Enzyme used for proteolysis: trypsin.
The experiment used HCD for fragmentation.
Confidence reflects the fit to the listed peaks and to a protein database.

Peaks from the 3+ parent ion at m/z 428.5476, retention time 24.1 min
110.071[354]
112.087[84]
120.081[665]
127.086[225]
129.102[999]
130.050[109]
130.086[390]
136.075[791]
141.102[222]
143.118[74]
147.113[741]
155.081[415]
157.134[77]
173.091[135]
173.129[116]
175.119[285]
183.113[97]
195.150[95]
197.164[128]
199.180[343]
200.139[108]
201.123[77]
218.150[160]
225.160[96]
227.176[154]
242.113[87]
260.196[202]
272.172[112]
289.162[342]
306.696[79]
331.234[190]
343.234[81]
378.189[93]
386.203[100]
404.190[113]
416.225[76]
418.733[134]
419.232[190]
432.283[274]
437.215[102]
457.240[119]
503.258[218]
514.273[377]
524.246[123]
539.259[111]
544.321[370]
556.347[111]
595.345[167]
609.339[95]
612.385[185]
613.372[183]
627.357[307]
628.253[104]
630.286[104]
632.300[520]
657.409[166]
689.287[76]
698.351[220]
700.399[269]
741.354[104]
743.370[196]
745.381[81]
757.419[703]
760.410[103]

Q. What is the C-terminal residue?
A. Lysine, written K.

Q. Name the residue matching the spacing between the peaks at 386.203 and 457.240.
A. The observed gap, 71.037, agrees with the residue mass of alanine (A), 71.037.

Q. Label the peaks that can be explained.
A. y1-H2O+ at 129.102; Imm-Y at 136.075; y1+ at 147.113; y1-NH3+ at 130.086; y4+ at 432.283; b3-H2O++ at 127.086; y6+ at 698.351; y2+ at 260.196; y3+ at 331.234; y5+ at 595.345; b5+ at 457.240; b2+ at 200.139; b4+ at 386.203; b2-NH3+ at 183.113; b7+ at 689.287

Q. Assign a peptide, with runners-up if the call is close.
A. AKADAECYTALK
Certainty: 99%

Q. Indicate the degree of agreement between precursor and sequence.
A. The error is -1.4 ppm relative to the theoretical m/z of 428.5482.

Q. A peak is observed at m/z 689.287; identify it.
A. m/z 689.287 is assigned as b7+, that is, the first 7 residues (AKADAEC), charge 1+.

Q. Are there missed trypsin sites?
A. 1, namely after K2.